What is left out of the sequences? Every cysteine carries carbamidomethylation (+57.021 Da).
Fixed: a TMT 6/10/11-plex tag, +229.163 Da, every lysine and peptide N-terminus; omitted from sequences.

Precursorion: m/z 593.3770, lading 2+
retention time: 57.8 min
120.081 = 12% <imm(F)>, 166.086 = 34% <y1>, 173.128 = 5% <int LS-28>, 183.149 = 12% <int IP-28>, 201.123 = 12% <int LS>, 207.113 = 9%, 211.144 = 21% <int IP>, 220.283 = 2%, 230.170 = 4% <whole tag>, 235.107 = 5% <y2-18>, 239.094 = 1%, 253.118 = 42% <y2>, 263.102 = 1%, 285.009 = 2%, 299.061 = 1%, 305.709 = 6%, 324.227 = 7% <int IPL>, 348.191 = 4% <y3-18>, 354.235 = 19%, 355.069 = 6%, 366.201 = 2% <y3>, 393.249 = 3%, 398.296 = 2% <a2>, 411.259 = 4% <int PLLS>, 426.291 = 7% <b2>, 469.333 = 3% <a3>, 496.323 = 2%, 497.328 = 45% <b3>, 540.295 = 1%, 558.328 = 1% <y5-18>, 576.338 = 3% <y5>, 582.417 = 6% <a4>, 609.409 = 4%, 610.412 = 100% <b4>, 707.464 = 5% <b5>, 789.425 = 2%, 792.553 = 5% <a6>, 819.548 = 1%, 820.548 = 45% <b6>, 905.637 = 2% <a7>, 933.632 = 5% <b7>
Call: PVAIPLLSF
Chance of being right: 99%
Alternatives: none in contention
Modifications: only the fixed ones
Precursor mass error: +1.9 ppm
Backbone bonds with an ion: 7 of 8
Neutral mass: 1184.739 Da

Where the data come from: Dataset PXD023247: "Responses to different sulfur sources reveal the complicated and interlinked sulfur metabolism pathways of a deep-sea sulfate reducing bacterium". Source organism: Oceanidesulfovibrio marinus. The protease used was trypsin. The fragmentation method was HCD, and the measurements were made on Q Exactive Plus.